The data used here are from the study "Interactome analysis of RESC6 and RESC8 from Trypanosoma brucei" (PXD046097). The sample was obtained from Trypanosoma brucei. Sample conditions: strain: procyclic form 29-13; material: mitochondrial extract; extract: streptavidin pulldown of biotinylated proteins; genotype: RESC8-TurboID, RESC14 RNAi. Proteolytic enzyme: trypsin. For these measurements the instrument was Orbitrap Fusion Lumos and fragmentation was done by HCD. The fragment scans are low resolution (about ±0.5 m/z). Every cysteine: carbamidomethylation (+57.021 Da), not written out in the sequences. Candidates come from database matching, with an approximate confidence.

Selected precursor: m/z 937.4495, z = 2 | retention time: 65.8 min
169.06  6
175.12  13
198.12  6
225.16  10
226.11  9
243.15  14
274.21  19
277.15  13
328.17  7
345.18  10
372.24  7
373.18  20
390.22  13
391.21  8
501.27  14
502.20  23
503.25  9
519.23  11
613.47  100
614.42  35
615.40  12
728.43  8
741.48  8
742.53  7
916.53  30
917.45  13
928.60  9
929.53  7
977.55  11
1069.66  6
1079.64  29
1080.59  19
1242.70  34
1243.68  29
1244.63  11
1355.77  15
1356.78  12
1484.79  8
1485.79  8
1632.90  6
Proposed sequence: QNFELYYGMDPLEVR - 0.99
Modifications: none | Formula: C85H124N20O26S | Monoisotopic mass: 1872.8716 Da | Cleavages seen: 10 of 14 | Protein: Rhomboid-like protein (Tb09.211.0220, Q38ED9) | Location: 228-242 | Protein's organism: Trypanosoma brucei | Residues whose order the peaks leave open: Q1-N2, G8-M9, P11-E13
Fragment matches: y1 = 175.12, b2-H2O = 225.16, b2 = 243.15, y2 = 274.21, b3-H2O = 372.24, b3-NH3 = 373.18, b3 = 390.22, b4-H2O = 501.27, b4-NH3 = 502.20, b4-NH3 isotope = 503.25, b4 = 519.23, y5 = 613.47, y5 isotope = 614.42, y6 = 728.43, y8 = 916.53, y8 isotope = 917.45, p-H2O(2+) = 928.60, y9 = 1079.64, y9 isotope = 1080.59, y10 = 1242.70, y10 isotope = 1243.68, y11 = 1355.77, y11 isotope = 1356.78, y12 = 1484.79, y12 isotope = 1485.79